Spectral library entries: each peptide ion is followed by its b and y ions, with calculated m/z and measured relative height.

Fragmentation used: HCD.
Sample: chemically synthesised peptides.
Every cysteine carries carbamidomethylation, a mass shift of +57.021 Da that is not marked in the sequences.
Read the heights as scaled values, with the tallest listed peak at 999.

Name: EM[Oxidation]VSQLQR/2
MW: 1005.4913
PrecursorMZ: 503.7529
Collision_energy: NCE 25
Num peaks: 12
175.119 170 y1+
277.085 210 b2+
303.178 250 y2+
316.180 20 y5++
365.714 90 y6++
376.154 70 b3+
416.262 320 y3+
439.232 50 y7++
544.320 280 y4+
631.352 999 y5+
704.328 10 b6+
730.421 659 y6+

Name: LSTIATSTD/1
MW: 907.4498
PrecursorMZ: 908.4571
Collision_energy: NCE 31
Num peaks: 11
201.123 135 b2+
235.092 513 y2+
302.171 999 b3+
322.124 324 y3+
415.255 297 b4+
423.172 243 y4+
486.292 351 b5+
494.209 324 y5+
587.340 189 b6+
607.293 108 y6+
674.372 54 b7+

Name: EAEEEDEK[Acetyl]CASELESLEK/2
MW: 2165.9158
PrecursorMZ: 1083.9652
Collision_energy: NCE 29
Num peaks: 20
147.113 140 y1+
201.087 240 b2+
276.155 340 y2+
330.130 260 b3+
389.239 200 y3+
459.172 130 b4+
476.271 609 y4+
588.215 70 b5+
605.314 410 y5+
703.242 50 b6+
718.398 340 y6+
847.441 200 y7+
934.473 509 y8+
1002.390 70 b8+
1005.510 689 y9+
1165.541 999 y10+
1335.646 460 y11+
1464.689 150 y12+
1579.716 240 y13+
1708.758 50 y14+

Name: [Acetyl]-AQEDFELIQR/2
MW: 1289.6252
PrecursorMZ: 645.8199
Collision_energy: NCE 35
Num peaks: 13
175.119 649 y1+
242.114 819 b2+
303.178 709 y2+
371.156 220 b3+
416.262 659 y3+
486.183 380 b4+
529.346 879 y4+
633.251 110 b5+
658.388 689 y5+
762.294 50 b6+
805.457 919 y6+
920.484 999 y7+
1049.526 809 y8+

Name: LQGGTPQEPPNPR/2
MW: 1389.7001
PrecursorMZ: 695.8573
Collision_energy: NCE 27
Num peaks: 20
242.150 420 b2+
272.172 150 y2+
299.171 70 b3+
356.193 30 b4+
457.241 160 b5+
467.741 300 y8++
483.267 40 y4+
518.265 40 y9++
575.286 30 y11++
580.320 909 y5+
639.315 70 y12++
682.352 30 b7+
709.363 120 y6+
811.394 130 b8+
837.421 40 y7+
934.474 999 y8+
1035.522 50 y9+
1092.543 60 y10+
1119.543 20 b11+
1149.565 480 y11+

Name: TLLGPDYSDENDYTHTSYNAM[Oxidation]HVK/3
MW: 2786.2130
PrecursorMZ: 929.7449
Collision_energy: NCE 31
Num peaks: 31
147.113 40 y1+
215.139 999 b2+
246.181 50 y2+
328.223 80 b3+
383.240 140 y3+
385.245 50 b4+
530.276 30 y4+
601.313 40 y5+
602.282 30 y10++
652.806 20 y11++
715.356 60 y6+
734.338 40 y12++
791.851 10 y13++
878.419 40 y7+
913.394 80 y15++
965.451 130 y8+
970.908 110 y16++
1014.424 230 y17++
1066.499 130 y9+
1095.955 140 y18++
1153.469 90 y19++
1201.995 130 y20++
1202.997 70 b21++
1203.557 110 y10+
1205.532 10 b11+
1230.506 170 y21++
1287.048 50 y22++
1304.605 50 y11+
1467.669 40 y12+
1582.695 20 y13+
1696.738 20 y14+

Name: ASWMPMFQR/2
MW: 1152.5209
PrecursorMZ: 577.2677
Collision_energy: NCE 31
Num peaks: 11
159.076 20 b2+
175.119 40 y1+
303.178 10 y2+
339.673 110 y5++
345.156 140 b3+
405.193 20 y6++
450.246 30 y3+
581.286 30 y4+
678.339 999 y5+
809.380 180 y6+
995.459 40 y7+

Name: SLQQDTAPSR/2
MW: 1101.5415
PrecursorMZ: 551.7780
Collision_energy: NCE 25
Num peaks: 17
175.119 30 y1+
201.123 380 b2+
262.151 30 y2+
329.182 260 b3+
359.204 729 y3+
387.691 20 y7++
430.241 310 y4+
451.720 999 y8++
457.241 90 b4+
508.262 80 y9++
531.289 340 y5+
572.267 90 b5+
646.315 549 y6+
673.315 50 b6+
744.352 70 b7+
774.374 829 y7+
902.433 390 y8+

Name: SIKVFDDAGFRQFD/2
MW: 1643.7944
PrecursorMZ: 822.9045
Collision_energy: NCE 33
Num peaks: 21
134.045 10 y1+
201.123 90 b2+
281.113 20 y2+
329.218 140 b3+
409.172 10 y3+
428.287 539 b4+
565.273 60 y4+
575.355 70 b5+
682.852 30 b12++
690.382 40 b6+
712.341 40 y5+
722.846 400 y12++
756.386 20 b13++
769.363 150 y6+
840.400 490 y7+
955.427 390 y8+
1070.454 330 y9+
1217.522 999 y10+
1236.637 10 b11+
1316.591 579 y11+
1444.686 100 y12+

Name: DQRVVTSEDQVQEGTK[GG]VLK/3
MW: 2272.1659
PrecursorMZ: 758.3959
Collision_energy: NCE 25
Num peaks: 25
147.113 260 y1+
244.093 110 b2+
260.197 190 y2+
359.265 70 y3+
458.230 100 b8++
508.790 170 y8++
515.744 220 b9++
558.325 100 y9++
579.773 430 b10++
598.331 500 b5+
629.307 390 b11++
679.867 80 y11++
693.336 120 b12++
699.378 230 b6+
702.451 100 y5+
759.472 669 y6+
786.410 150 b7+
888.515 699 y7+
915.453 430 b8+
1016.573 999 y8+
1030.480 400 b9+
1064.037 140 b18++
1115.642 260 y9+
1158.539 809 b10+
1257.607 410 b11+

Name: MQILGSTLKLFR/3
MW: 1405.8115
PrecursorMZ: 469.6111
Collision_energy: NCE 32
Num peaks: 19
175.119 130 y1+
260.106 619 b2+
282.187 30 y4++
322.187 140 y2+
338.729 40 y5++
373.190 80 b3+
389.253 90 y6++
432.769 170 y7++
435.271 360 y3+
461.279 749 y8++
517.821 999 y9++
563.366 440 y4+
574.364 420 y10++
638.393 50 y11++
676.450 240 y5+
777.498 200 y6+
864.530 160 y7+
921.552 999 y8+
1034.636 370 y9+

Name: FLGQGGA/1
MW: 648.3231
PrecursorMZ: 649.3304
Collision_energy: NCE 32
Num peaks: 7
147.076 150 y2+
204.098 350 y3+
261.160 999 b2+
318.181 330 b3+
332.156 310 y4+
389.178 290 y5+
446.240 220 b4+

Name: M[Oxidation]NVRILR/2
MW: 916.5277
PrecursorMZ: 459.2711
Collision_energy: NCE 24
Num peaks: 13
175.119 999 y1+
262.086 90 b2+
288.203 90 y2+
315.673 60 b5++
328.732 70 y5++
361.154 110 b3+
372.215 30 b6++
385.753 60 y6++
401.287 160 y3+
517.255 80 b4+
557.388 30 y4+
630.339 100 b5+
743.423 699 b6+

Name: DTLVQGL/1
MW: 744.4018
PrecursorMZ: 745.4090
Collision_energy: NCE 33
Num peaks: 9
132.102 226 y1+
189.123 57 y2+
217.082 339 b2+
317.182 320 y3+
330.166 999 b3+
416.250 57 y4+
429.234 283 b4+
557.293 19 b5+
614.314 57 b6+